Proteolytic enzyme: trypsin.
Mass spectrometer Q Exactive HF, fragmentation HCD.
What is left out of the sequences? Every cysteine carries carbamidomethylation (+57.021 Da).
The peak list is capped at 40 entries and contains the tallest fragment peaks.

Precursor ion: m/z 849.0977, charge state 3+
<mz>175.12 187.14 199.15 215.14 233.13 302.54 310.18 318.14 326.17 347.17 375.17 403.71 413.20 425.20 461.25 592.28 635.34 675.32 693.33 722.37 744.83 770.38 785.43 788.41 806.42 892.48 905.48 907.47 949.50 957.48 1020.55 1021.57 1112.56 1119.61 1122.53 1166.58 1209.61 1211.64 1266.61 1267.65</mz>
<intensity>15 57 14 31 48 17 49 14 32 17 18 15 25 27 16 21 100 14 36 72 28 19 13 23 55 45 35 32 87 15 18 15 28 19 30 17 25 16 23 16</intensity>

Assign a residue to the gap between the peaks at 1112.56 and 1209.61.
Between the peaks lies a gap of 97.05, matching proline (P), for which the residue mass is 97.05.

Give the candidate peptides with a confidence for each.
ITPATNHATIVCGPYGGISPLDYK
Certainty: 0.99

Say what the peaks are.
187.14: a2; 215.14: b2; 310.18: y2; 318.14: internal-GPY; 326.17: internal-PLD; 375.17: internal-GPYG; 403.71: b8++; 413.20: internal-SPLD; 425.20: y3; 592.28: internal-PATNHA; 635.34: y5; 722.37: y6; 788.41: b8-H2O; 806.42: b8; 892.48: y8; 907.47: b9; 949.50: y9; 1020.55: b10; 1112.56: y10; 1119.61: b11; 1209.61: y11; 1266.61: y12

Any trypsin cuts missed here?
Count: 0.

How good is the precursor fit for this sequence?
Using the theoretical m/z of 849.0967, one obtains an error of +1.2 ppm.